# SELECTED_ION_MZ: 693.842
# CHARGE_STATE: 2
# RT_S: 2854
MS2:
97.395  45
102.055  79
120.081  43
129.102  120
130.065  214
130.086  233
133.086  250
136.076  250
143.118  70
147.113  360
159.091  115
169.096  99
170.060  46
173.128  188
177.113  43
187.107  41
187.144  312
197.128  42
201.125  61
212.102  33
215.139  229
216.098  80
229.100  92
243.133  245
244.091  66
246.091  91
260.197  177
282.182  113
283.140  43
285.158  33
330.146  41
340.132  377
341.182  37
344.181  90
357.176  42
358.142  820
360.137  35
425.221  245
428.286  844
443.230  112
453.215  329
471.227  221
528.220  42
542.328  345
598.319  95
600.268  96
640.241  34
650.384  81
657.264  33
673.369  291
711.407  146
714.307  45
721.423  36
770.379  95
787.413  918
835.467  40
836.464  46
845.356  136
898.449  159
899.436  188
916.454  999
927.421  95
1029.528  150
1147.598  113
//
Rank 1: C[+39.9949]LTLENMNPAIK
Reliability: leaning
Peak assignments:
* 147.113 = y1
* 260.197 = y2
* 428.286 = y4
* 542.328 = y5
* 673.369 = y6
* 787.413 = y7
* 916.454 = y8
* 1029.528 = y9
* 358.142 = b3
* 471.227 = b4
* 600.268 = b5
* 714.307 = b6
* 845.356 = b7
* 129.102 = y1-H2O
* 130.086 = y1-NH3
* 770.379 = y7-NH3
* 898.449 = y8-H2O
* 340.132 = b3-H2O
* 453.215 = b4-H2O
* 229.100 = a2
* 330.146 = a3
* 443.230 = a4
* 169.096 = int. PA
* 187.144 = int. LT-CO
* 197.128 = int. LT-H2O
* 212.102 = int. NP
* 215.139 = int. LT
* 216.098 = int. EN-CO
* 243.133 = int. LE
* 244.091 = int. EN
* 246.091 = int. NM
* 282.182 = int. PAI
* 283.140 = int. NPA
* 344.181 = int. TLE
* 357.176 = int. LEN
* 102.055 = Imm-E

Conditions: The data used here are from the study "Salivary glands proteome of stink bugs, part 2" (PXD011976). The biological source of the sample is Nezara viridula. The sample: material: salivary glands; sex and stage: mature female; extract: soluble protein extract, trypsin digest. The digesting enzyme was trypsin. Run on Q Exactive Plus.